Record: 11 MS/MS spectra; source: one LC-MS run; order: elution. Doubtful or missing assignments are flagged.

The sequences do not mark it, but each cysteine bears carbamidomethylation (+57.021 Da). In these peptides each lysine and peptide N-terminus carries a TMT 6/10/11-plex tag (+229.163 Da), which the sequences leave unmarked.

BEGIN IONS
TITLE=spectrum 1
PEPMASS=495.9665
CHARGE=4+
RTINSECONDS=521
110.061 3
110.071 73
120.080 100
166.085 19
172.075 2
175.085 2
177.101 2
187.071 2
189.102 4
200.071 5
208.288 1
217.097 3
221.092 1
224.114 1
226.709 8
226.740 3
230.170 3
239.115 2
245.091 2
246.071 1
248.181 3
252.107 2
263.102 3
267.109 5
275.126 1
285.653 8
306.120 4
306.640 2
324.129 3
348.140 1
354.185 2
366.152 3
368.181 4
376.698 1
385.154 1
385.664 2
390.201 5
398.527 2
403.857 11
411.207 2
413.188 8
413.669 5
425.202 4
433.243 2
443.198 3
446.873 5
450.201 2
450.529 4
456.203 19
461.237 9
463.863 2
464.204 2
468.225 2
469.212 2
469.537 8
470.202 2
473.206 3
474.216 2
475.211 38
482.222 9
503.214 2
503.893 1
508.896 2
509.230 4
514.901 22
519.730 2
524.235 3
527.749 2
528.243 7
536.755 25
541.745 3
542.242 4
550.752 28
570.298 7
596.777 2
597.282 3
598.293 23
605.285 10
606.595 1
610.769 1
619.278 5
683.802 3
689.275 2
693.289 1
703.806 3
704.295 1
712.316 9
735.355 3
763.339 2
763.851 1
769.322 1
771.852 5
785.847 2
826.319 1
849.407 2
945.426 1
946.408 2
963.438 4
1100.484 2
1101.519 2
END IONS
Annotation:
m/z 166.085: y1 +F
m/z 390.201: b1 +C
m/z 461.237: b2 +A
m/z 598.293: b3 +H
m/z 735.355: b4 +H
m/z 368.181: b4^2+
m/z 849.407: b5 +N
m/z 425.202: b5^2+
m/z 963.438: b6 +N
m/z 482.222: b6^2+
m/z 1100.484: b7 +H
m/z 550.752: b7^2+
m/z 619.278: b8^2+ +H
m/z 413.188: b8^3+
m/z 683.802: b9^2+ +E
m/z 456.203: b9^3+
m/z 712.316: b10^2+ +G
m/z 475.211: b10^3+
m/z 785.847: b11^2+ +F
m/z 524.235: b11^3+
m/z 263.102: y2-17
m/z 945.426: b6-18
m/z 946.408: b6-17
m/z 541.745: b7-18^2+
m/z 542.242: b7-17^2+
m/z 610.769: b8-17^2+
m/z 703.806: b10-17^2+
m/z 433.243: a2
m/z 570.298: a3
m/z 187.071: internal EG
m/z 224.114: internal HN-28
m/z 239.115: internal HE-28
m/z 252.107: internal HN
m/z 267.109: internal HE
m/z 275.126: internal HH
m/z 306.120: internal HEG-18
m/z 324.129: internal HEG
m/z 366.152: internal HNN
m/z 503.214: internal HHNN
m/z 110.071: H immonium
m/z 120.080: F immonium
m/z 230.170: cleaved tag
Peptide call: CAHHNNHHEGFMNF
How sure: confident, 99%

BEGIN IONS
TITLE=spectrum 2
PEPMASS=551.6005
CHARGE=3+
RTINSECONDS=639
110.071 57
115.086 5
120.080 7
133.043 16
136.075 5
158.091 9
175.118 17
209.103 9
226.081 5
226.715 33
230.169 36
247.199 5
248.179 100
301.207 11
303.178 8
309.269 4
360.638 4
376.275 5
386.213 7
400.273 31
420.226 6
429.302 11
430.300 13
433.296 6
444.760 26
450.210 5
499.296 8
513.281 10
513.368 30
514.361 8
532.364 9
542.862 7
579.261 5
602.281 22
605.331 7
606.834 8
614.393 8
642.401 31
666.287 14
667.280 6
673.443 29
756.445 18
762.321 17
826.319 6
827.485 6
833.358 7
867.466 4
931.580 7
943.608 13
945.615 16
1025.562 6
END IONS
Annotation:
m/z 175.118: y1 +R
m/z 303.178: y3 +GA
m/z 450.210: y4 +M[+15.9949]
m/z 579.261: y5 +E
m/z 666.287: y6 +S
m/z 826.319: y7 +C
m/z 301.207: b1 +A
m/z 400.273: b2 +V
m/z 513.368: b3 +L
m/z 642.401: b4 +E
m/z 756.445: b5 +N
m/z 827.485: b6 +A
m/z 158.091: y1-17
m/z 386.213: y4-64
m/z 602.281: y6-64
m/z 762.321: y7-64
m/z 833.358: y8-64
m/z 133.043: C(cam) immonium
m/z 230.169: cleaved tag
m/z 667.280: y6 isotope
Peptide call: AVLENACSEM[+15.9949]GAR
How sure: confident, 99%

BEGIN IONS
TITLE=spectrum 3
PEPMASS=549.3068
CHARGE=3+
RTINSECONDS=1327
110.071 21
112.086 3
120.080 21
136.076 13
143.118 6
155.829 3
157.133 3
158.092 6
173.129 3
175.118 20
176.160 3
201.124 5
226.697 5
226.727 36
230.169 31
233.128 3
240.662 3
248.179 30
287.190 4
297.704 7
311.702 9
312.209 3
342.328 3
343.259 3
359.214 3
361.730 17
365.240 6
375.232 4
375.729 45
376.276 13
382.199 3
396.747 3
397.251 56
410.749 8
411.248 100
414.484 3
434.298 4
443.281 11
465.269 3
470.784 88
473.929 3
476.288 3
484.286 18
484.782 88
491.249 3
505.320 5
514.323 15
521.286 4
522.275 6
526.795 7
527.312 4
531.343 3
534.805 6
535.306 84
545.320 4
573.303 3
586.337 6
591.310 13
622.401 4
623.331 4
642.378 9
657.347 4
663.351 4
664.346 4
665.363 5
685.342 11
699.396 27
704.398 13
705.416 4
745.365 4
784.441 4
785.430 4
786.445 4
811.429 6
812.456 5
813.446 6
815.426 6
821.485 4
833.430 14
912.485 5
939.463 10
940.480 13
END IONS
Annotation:
m/z 175.118: y1 +R
m/z 375.232: y3 +TV
m/z 591.310: y5 +SE
m/z 704.398: y6 +L
m/z 833.430: y7 +E
m/z 287.190: b1 +G
m/z 443.281: b3 +VG
m/z 514.323: b4 +A
m/z 642.378: b5 +Q
m/z 699.396: b6 +G
m/z 158.092: y1-17
m/z 573.303: y5-18
m/z 815.426: y7-18
m/z 112.086: R-17 immonium
m/z 230.169: cleaved tag
Peptide call: GVGAQGIELSETVR at M+1
How sure: fairly confident, 90%

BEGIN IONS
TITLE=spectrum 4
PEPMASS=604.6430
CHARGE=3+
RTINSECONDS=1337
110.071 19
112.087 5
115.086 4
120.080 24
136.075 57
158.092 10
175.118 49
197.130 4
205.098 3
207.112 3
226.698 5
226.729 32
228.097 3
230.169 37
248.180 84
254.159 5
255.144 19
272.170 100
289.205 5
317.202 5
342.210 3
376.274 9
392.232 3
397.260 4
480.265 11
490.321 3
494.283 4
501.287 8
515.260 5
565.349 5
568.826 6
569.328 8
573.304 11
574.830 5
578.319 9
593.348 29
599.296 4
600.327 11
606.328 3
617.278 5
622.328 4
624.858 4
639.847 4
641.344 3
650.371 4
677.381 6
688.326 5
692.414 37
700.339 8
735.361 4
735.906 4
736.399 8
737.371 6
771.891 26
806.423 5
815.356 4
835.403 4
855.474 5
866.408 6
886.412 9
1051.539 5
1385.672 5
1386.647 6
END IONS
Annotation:
m/z 175.118: y1 +R
m/z 272.170: y2 +P
m/z 515.260: y4 +EN
m/z 700.339: y6 +NA
m/z 815.356: y7 +D
m/z 886.412: y8 +A
m/z 317.202: b1 +S
m/z 480.265: b2 +Y
m/z 593.348: b3 +L
m/z 692.414: b4 +V
m/z 855.474: b5 +Y
m/z 158.092: y1-17
m/z 254.159: y2-18
m/z 255.144: y2-17
m/z 289.205: a1
m/z 565.349: a3
m/z 112.087: R-17 immonium
m/z 136.075: Y immonium
m/z 230.169: cleaved tag
Peptide call: SYLVYAADNAENPR
How sure: fairly confident, 90%

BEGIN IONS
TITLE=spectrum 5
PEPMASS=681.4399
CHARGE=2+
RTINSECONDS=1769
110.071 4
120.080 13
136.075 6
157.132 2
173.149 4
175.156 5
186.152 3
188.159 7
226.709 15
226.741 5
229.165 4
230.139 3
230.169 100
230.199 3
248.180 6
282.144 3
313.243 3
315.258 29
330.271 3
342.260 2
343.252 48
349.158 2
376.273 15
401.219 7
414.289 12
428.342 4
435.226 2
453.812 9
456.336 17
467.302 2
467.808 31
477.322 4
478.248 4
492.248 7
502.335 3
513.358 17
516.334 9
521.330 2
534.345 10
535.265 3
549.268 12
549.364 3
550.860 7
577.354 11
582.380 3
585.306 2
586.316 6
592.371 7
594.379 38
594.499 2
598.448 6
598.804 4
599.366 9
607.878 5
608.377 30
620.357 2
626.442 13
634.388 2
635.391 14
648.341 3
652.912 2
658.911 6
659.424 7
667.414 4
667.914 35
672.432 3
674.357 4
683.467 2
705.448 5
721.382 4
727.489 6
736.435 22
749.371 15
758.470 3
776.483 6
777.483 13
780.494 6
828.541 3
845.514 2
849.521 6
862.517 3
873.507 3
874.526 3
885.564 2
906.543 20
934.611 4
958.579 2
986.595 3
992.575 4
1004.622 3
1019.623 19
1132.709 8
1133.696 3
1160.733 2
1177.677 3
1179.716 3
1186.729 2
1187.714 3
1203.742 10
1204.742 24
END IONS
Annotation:
m/z 376.273: y1 +K
m/z 477.322: y2 +T
m/z 534.345: y3 +G
m/z 635.391: y4 +T
m/z 736.435: y5 +T
m/z 849.521: y6 +I
m/z 906.543: y7 +G
m/z 1019.623: y8 +L
m/z 343.252: b1 +L
m/z 456.336: b2 +L
m/z 513.358: b3 +G
m/z 626.442: b4 +I
m/z 727.489: b5 +T
m/z 828.541: b6 +T
m/z 885.564: b7 +G
m/z 986.595: b8 +T
m/z 516.334: y3-18
m/z 315.258: a1
m/z 428.342: a2
m/z 598.448: a4
m/z 672.432: prec-18^2+
m/z 230.169: cleaved tag
Peptide call: LLGITTGTK
How sure: confident, 99%

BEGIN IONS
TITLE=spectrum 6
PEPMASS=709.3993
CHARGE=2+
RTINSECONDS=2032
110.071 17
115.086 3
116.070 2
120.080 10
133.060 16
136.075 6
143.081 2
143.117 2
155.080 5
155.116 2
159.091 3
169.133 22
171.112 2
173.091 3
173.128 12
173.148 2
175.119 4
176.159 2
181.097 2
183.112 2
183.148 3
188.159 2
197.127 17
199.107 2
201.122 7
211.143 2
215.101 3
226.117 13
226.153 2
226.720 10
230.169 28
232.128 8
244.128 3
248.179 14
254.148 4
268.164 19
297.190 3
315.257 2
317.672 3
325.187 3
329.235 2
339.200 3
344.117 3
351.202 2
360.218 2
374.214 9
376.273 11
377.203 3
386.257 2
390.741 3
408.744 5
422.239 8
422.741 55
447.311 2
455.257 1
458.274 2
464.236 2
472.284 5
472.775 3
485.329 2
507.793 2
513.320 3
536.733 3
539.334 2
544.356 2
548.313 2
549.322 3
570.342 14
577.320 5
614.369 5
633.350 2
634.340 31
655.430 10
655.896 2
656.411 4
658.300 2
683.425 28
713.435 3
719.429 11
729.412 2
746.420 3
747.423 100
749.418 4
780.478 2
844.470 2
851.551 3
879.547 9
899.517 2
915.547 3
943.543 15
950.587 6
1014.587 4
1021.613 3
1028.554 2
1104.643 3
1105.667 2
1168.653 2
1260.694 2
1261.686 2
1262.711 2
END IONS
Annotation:
m/z 133.060: y1 +N
m/z 232.128: y2 +V
m/z 377.203: b1 +M[+15.9949]
m/z 464.236: b2 +S
m/z 577.320: b3 +L
m/z 634.340: b4 +G
m/z 747.423: b5 +L
m/z 844.470: b6 +P
m/z 943.543: b7 +V
m/z 1014.587: b8 +A
m/z 215.101: y2-17
m/z 513.320: b3-64
m/z 570.342: b4-64
m/z 683.425: b5-64
m/z 729.412: b5-18
m/z 780.478: b6-64
m/z 879.547: b7-64
m/z 950.587: b8-64
m/z 1021.613: b9-64
m/z 1168.653: b10-18
m/z 549.322: a3
m/z 719.429: a5
m/z 915.547: a7
m/z 226.117: internal AAT-18
m/z 244.128: internal AAT
m/z 268.164: internal GLP
m/z 339.200: internal PVAA
m/z 230.169: cleaved tag
Peptide call: M[+15.9949]SLGLPVAATVN
How sure: confident, 99%

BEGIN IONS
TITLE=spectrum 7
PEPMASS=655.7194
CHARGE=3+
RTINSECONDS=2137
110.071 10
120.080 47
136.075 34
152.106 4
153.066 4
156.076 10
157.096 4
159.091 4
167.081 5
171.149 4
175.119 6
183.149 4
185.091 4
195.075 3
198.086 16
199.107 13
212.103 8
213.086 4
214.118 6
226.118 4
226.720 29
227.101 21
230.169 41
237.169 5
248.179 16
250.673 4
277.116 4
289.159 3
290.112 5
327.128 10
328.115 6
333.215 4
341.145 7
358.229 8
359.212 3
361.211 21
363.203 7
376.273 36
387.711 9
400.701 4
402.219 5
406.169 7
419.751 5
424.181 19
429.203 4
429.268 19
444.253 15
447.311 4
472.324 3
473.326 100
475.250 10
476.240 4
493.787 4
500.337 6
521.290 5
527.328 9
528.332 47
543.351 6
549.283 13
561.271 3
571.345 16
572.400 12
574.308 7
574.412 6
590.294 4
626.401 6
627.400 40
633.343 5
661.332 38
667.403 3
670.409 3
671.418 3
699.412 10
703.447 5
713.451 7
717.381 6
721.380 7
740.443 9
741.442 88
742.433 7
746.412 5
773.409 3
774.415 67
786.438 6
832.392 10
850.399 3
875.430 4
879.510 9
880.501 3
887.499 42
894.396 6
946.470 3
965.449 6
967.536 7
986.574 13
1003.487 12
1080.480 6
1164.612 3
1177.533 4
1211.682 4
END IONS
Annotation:
m/z 376.273: y1 +K
m/z 473.326: y2 +P
m/z 237.169: y2^2+
m/z 572.400: y3 +V
m/z 879.510: y6 +GSY
m/z 359.212: b1 +E
m/z 590.294: b4 +SSG
m/z 661.332: b5 +A
m/z 774.415: b6 +L
m/z 887.499: b7 +I
m/z 986.574: b8 +V
m/z 1211.682: b11-18
m/z 633.343: a5
m/z 746.412: a6
m/z 136.075: Y immonium
m/z 230.169: cleaved tag
m/z 880.501: y6 isotope
Peptide call: ESSGALIVVGSYVPK at M+1
How sure: confident, 99%

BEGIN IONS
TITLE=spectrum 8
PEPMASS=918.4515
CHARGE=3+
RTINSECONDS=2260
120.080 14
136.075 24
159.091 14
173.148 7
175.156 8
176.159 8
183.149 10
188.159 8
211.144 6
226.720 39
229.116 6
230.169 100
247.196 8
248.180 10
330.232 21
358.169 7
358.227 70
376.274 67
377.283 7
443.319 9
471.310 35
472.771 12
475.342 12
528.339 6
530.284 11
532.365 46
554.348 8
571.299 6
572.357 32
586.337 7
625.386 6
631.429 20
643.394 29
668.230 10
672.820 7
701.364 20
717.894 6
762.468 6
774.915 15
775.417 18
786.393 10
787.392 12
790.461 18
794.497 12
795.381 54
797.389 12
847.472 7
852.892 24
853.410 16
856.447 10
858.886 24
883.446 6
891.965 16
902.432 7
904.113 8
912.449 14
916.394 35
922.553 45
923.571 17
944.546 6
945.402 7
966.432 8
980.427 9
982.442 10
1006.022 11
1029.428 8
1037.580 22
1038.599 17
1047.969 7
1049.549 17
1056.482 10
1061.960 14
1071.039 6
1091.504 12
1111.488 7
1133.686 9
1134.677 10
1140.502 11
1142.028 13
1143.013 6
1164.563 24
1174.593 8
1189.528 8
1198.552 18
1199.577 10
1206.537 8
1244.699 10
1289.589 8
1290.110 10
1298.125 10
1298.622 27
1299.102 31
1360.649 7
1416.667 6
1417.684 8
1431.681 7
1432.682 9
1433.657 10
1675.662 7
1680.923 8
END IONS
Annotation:
m/z 376.274: y1 +K
m/z 475.342: y2 +V
m/z 532.365: y3 +G
m/z 631.429: y4 +V
m/z 794.497: y5 +Y
m/z 922.553: y7 +GA
m/z 1037.580: y8 +D
m/z 1174.593: y9 +D[+21.9819]
m/z 1360.649: y10 +W
m/z 1431.681: y11 +A
m/z 795.381: y13^2+ +GT
m/z 852.892: y14^2+ +D
m/z 982.442: y17^2+ +GSD
m/z 1091.504: y19^2+ +AF
m/z 1142.028: y20^2+ +T
m/z 1198.552: y21^2+ +L
m/z 358.227: b1 +Q
m/z 471.310: b2 +L
m/z 572.357: b3 +T
m/z 643.394: b4 +A
m/z 790.461: b5 +F
m/z 847.472: b6 +G
m/z 1049.549: b8 +SD
m/z 1164.563: b9 +D
m/z 786.393: y13-18^2+
m/z 945.402: y16-17^2+
m/z 1189.528: y21-18^2+
m/z 554.348: b3-18
m/z 625.386: b4-18
m/z 330.232: a1
m/z 443.319: a2
m/z 762.468: a5
m/z 912.449: prec-18^3+
m/z 120.080: F immonium
m/z 136.075: Y immonium
m/z 159.091: W immonium
m/z 230.169: cleaved tag
m/z 377.283: y1 isotope
m/z 923.571: y7 isotope
m/z 1038.599: y8 isotope
m/z 1432.682: y11 isotope
Peptide call: QLTAFGSDDGTAWDDGAYVGVK + a sodium ion in place of a proton (+21.982 Da) (site open)
How sure: fairly confident, 90%

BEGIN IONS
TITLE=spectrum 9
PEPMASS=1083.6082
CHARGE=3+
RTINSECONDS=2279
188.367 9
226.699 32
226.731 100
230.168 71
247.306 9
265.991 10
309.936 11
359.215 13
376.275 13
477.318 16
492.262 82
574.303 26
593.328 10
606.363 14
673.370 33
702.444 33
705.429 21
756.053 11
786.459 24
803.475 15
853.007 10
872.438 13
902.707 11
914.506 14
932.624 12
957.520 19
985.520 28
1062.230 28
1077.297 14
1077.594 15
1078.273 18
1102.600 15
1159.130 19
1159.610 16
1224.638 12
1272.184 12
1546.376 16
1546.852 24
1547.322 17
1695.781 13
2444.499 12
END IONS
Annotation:
m/z 376.275: y1 +K
m/z 477.318: y2 +T
m/z 606.363: y3 +E
m/z 705.429: y4 +V
m/z 702.444: y8^2+
m/z 803.475: y10^2+ +SD
m/z 853.007: y11^2+ +V
m/z 359.215: b1 +E
m/z 574.303: b3 +QS
m/z 673.370: b4 +V
m/z 786.459: b5 +L
m/z 914.506: b6 +Q
m/z 1102.600: b8 +ST
m/z 1159.130: b17^2+
m/z 1272.184: b19^2+ +LI
m/z 230.168: y2-18^2+
m/z 1077.297: prec-18^3+
m/z 1077.594: prec-17^3+
Peptide call: EQSVLQSTVVNEVSDKDLIVETK at M+1
How sure: fairly confident, 95%

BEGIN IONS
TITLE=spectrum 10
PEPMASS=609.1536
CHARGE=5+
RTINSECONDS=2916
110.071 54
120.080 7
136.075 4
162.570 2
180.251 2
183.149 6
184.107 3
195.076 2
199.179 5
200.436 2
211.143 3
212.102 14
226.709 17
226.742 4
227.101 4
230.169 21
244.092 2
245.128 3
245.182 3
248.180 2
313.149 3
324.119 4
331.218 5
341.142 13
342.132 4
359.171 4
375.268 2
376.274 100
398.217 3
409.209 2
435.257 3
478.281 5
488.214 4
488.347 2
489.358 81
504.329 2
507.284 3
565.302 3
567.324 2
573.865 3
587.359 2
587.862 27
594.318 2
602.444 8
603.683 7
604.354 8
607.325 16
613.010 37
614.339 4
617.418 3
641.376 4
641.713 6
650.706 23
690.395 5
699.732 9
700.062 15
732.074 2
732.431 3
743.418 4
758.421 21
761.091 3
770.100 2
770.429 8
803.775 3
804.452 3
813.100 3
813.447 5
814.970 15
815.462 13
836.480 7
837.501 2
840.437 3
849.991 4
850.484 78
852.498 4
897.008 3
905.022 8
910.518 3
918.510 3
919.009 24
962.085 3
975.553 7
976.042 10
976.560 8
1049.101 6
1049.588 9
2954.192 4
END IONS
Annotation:
m/z 376.274: y1 +K
m/z 489.358: y2 +I
m/z 245.182: y2^2+
m/z 602.444: y3 +L
m/z 331.218: b1 +T
m/z 478.281: b2 +F
m/z 607.325: b3 +E
m/z 587.862: b6^2+ +PIK
m/z 758.421: b9^2+ +PED
m/z 814.970: b10^2+ +L
m/z 850.484: b11^2+ +A
m/z 919.009: b12^2+ +H
m/z 613.010: b12^3+
m/z 975.553: b13^2+ +L
m/z 650.706: b13^3+
m/z 1049.101: b14^2+ +F
m/z 699.732: b14^3+
m/z 732.074: b15^3+ +P
m/z 770.100: b16^3+ +N
m/z 813.100: b17^3+ +E
m/z 183.149: internal PI-28
m/z 184.107: internal PN-28
m/z 211.143: internal PI
m/z 212.102: internal PN
m/z 227.101: internal EP
m/z 244.092: internal NE
m/z 245.128: internal FP
m/z 324.119: internal PED-18
m/z 341.142: internal PNE
m/z 342.132: internal PED
m/z 359.171: internal FPN
m/z 398.217: internal HLF
m/z 488.214: internal FPNE
m/z 110.071: H immonium
m/z 120.080: F immonium
m/z 230.169: cleaved tag
m/z 700.062: b14^3+ isotope
m/z 770.429: b16^3+ isotope
m/z 813.447: b17^3+ isotope
m/z 815.462: b10^2+ isotope
m/z 976.042: b13^2+ isotope
m/z 976.560: b13^2+ 2nd isotope
m/z 1049.588: b14^2+ isotope
Peptide call: TFEPIKPEDLAHLFPNELIK at M+3
How sure: leaning, 70%
Other possibilities: TFEPIKPEDLAHLFPN[+0.9840]ELIK at M+2 (doubtful, 30%)

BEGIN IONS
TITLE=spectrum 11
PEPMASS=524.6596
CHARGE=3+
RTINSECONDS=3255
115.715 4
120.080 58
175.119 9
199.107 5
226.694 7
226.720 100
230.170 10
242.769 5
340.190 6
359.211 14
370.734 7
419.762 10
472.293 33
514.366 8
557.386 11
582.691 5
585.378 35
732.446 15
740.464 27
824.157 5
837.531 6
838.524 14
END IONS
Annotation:
m/z 175.119: y1 +R
m/z 514.366: y4 +LLL
m/z 740.464: y6 +PE
m/z 370.734: y6^2+
m/z 837.531: y7 +P
m/z 359.211: b1 +E
m/z 472.293: b2 +L
m/z 585.378: b3 +I
m/z 732.446: b4 +F
m/z 557.386: a3
m/z 340.190: internal PEL
m/z 120.080: F immonium
m/z 230.170: cleaved tag
m/z 838.524: y7 isotope
Peptide call: ELIFPPELLLR at M+3
How sure: confident, 99%

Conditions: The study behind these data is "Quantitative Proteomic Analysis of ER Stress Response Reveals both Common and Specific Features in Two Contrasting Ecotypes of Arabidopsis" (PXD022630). Species: Arabidopsis thaliana. Sample conditions: material: whole seedlings. The protease used was trypsin. Fragmentation was carried out by HCD, with Q Exactive as the instrument.